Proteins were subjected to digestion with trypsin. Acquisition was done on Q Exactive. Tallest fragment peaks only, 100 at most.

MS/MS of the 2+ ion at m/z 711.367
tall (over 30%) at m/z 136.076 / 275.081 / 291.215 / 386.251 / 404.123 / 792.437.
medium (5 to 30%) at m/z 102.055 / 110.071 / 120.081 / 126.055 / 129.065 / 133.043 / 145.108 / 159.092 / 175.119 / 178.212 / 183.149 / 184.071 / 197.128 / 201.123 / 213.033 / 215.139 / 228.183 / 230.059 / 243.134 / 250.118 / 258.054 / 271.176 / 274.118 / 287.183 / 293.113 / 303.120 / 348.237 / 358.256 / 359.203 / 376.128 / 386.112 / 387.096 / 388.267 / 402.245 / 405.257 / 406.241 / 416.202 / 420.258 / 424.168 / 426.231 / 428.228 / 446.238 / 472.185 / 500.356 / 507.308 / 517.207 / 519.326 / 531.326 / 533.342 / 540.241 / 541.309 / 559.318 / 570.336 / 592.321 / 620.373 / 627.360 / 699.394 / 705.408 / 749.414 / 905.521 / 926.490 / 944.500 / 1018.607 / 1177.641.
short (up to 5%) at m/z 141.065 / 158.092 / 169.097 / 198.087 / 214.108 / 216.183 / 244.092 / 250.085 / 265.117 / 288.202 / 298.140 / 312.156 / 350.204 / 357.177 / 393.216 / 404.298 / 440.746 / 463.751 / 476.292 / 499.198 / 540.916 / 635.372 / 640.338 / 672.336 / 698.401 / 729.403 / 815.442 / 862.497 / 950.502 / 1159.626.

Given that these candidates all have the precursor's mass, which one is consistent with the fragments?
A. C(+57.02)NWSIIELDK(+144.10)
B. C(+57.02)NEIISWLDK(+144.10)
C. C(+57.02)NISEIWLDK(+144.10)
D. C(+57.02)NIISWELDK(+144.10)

Pick B, C(+57.02)NEIISWLDK(+144.10). Matched b and y ions by option: 4 for A, 10 for B, 5 for C and 4 for D.

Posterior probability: 99%
Marked peaks: 102.06 [imm E], 133.04 [a1], 145.11 [intact tag], 159.09 [imm W], 258.05 [b2-NH3], 275.08 [b2], 291.22 [y1], 357.18 [int. NEI], 376.13 [a3], 386.11 [b3-H2O], 387.10 [b3-NH3], 404.12 [b3], 406.24 [y2], 499.20 [b4-H2O], 517.21 [b4], 519.33 [y3], 705.41 [y4], 792.44 [y5], 905.52 [y6], 1018.61 [y7]